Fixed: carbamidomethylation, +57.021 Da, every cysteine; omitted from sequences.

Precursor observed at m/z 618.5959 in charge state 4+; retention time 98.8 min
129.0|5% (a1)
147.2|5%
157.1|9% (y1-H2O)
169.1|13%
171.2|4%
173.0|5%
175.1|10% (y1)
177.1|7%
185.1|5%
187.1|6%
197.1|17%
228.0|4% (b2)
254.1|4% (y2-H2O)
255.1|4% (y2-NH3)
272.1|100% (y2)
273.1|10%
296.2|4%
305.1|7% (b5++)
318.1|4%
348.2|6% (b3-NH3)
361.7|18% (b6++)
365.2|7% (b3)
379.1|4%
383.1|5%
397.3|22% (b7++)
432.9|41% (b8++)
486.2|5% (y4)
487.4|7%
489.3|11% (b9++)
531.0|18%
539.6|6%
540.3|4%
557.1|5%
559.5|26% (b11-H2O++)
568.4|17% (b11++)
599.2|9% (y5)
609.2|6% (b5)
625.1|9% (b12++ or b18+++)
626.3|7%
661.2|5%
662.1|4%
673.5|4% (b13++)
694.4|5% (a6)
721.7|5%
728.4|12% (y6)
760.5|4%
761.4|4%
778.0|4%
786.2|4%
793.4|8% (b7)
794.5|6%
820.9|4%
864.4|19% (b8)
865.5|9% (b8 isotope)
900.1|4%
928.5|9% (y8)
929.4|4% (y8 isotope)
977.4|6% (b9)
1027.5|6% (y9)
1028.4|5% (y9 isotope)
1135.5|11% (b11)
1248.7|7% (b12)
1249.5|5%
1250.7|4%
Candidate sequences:
1. RAHDEIAAITGLPVVSLELVDPR (99%)
Mods: none; Formula: C109H183N31O34; Calculated monoisotopic mass: 2470.3544 Da; Error: +0.0 ppm; Share of listed intensity explained: 69%; Bonds covered: 17 of 22; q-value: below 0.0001; Precursor neutral mass: 2470.354 Da; Stretches of unproven order: R1-A2, D4-E5, T10-G11, S16-L17, V20-D21

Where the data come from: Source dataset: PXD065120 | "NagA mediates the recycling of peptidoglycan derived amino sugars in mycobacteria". The sample material stems from Mycolicibacterium smegmatis. Sample conditions: material: whole cells; medium: Middlebrook 7H9; time: mid-exponential phase (OD600 0.8); genotype: nagA deletion mutant. The protein sample was treated with trypsin for digestion. Instrument | Orbitrap Fusion. Expect fragment mass errors of up to 0.5 m/z.